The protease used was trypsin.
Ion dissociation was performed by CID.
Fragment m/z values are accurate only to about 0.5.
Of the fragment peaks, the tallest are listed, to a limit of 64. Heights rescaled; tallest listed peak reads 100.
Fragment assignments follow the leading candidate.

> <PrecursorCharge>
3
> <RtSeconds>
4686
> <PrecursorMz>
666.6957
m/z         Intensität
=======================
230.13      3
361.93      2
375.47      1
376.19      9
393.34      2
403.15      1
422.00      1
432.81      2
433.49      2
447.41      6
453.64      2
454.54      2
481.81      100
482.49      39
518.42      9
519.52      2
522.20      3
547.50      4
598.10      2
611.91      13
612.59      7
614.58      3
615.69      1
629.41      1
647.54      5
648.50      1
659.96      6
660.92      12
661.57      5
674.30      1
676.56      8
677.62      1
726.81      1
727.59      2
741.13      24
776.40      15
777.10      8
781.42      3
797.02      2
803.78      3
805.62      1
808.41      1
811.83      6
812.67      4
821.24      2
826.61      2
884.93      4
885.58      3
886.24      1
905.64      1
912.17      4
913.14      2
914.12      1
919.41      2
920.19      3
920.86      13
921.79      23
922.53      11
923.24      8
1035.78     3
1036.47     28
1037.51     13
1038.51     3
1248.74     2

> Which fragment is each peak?
376.19 (y1), 447.41 (y2), 518.42 (y3), 647.54 (y4), 1036.47 (y7), 481.81 (b4^2+), 547.50 (b5^2+), 611.91 (b6^2+), 676.56 (b7^2+), 741.13 (b8^2+), 811.83 (b10^2+), 776.40 (y5 or b9^2+), 660.92 (parent-H2O^3+), 519.52 (y3 isotope), 648.50 (y4 isotope), 1037.51 (y7 isotope)

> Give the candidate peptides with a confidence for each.
[TMT6plex]-YK[TMT6plex]PDMEEEAAK[TMT6plex] - 0.99

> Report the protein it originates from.
Proteasome subunit beta (PSMB7, A0A671XMX3), residues 185 to 195.

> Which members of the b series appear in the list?
b4, b5, b6, b7, b8 and b10.